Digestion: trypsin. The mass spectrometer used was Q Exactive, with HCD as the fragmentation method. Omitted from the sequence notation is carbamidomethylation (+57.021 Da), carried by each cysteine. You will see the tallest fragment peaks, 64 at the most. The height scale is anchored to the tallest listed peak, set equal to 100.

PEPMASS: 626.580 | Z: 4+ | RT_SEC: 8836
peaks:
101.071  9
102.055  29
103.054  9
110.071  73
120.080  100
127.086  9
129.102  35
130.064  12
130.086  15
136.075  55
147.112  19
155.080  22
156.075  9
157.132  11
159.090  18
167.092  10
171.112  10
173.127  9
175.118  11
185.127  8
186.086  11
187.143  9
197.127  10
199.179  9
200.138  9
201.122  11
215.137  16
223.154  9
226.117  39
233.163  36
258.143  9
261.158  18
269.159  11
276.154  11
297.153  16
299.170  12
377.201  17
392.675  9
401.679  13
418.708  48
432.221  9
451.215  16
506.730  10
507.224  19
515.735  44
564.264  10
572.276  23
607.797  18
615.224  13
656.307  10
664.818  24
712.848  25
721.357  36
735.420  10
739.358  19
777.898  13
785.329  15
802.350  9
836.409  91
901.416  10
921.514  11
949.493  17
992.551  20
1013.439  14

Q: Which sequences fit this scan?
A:
1) QGHHGDIGVELANLILPGAAYTEK (secure)

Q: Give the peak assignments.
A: 147.112: y1 | 276.154: y2 | 377.201: y3 | 739.358: y7 | 836.409: y8 | 418.708: y8^2 | 949.493: y9 | 186.086: b2 | 802.350: b8 | 401.679: b8^2 | 901.416: b9 | 451.215: b9^2 | 515.735: b10^2 | 572.276: b11^2 | 607.797: b12^2 | 664.818: b13^2 | 721.357: b14^2 | 777.898: b15^2 | 129.102: y1-H2O | 130.086: y1-NH3 | 258.143: y2-H2O | 615.224: b6-NH3 | 785.329: b8-NH3 | 392.675: b8-H2O^2 | 1013.439: b10-NH3 | 506.730: b10-H2O^2 | 507.224: b10-NH3^2 | 656.307: b13-NH3^2 | 712.848: b14-NH3^2 | 101.071: a1 | 127.086: int. PG-CO | 155.080: int. PG | 157.132: int. LA-CO | 171.112: int. IG | 185.127: int. LA | 226.117: int. PGA | 297.153: int. PGAA | 299.170: int. LAN | 102.055: immonium E | 110.071: immonium H | 136.075: immonium Y

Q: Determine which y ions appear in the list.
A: y1, y2, y3, y7, y8 and y9.